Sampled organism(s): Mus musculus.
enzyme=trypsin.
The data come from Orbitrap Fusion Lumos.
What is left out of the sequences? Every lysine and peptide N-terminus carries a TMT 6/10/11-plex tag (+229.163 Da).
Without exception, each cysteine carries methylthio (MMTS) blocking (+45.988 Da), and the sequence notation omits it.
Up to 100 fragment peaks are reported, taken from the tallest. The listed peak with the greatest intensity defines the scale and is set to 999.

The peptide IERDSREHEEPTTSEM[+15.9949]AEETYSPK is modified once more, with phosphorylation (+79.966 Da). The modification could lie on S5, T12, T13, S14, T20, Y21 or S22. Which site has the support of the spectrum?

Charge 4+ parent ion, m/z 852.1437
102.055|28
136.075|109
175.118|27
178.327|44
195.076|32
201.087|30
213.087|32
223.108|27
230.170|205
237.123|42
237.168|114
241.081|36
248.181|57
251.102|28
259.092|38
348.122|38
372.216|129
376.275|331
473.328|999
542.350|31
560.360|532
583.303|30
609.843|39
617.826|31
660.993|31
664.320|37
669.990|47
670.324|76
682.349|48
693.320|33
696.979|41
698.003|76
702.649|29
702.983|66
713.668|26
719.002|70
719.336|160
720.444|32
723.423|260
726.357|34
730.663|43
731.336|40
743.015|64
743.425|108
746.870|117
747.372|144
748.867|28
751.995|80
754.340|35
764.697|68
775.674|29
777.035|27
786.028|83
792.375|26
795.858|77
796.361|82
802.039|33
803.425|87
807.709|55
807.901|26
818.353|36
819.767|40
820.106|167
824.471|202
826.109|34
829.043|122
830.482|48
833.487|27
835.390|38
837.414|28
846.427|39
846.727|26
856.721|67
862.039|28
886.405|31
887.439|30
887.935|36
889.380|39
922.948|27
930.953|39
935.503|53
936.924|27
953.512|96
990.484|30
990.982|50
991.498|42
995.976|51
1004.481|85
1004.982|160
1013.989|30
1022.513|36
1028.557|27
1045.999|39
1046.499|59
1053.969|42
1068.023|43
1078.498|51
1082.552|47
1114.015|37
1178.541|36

The ions b9++ at 731.336 and b10++ at 795.858 fit S5 and not T12. For b9++ at 731.336 and b10++ at 795.858, S5 gives a match and placement on T13 gives none. With the modification on S5 there is a fit to b9++ at 731.336 and b10++ at 795.858; with it on S14 there is not. Modified at S5: IERDS[+79.9663]REHEEPTTSEM[+15.9949]AEETYSPK.

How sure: 99%
Identified fragments: 376.275 [y1], 473.328 [y2], 237.168 [y2++], 560.360 [y3], 723.423 [y4], 824.471 [y5], 953.512 [y6], 1082.552 [y7], 743.425 [b4], 372.216 [b4++], 731.336 [b9++], 795.858 [b10++], 702.649 [b15+++], 818.353 [b18+++], 542.350 [y3-H2O], 935.503 [y6-H2O], 1178.541 [b7-NH3], 617.826 [b8-H3PO4++], 682.349 [b9-H3PO4++], 746.870 [b10-H3PO4++], 936.924 [b13-NH3++], 1004.481 [b15-H3PO4++], 201.087 [int. AE], 223.108 [int. YS-CO], 241.081 [int. EE-H2O], 251.102 [int. YS], 259.092 [int. EE], 348.122 [int. EM[+15.9949]A], 102.055 [imm(E)], 136.075 [imm(Y)], 230.170 [tag ion], 702.983 [b15+++ 13C], 747.372 [b10-H3PO4++ 13C], 796.361 [b10++ 13C], 1004.982 [b15-H3PO4++ 13C]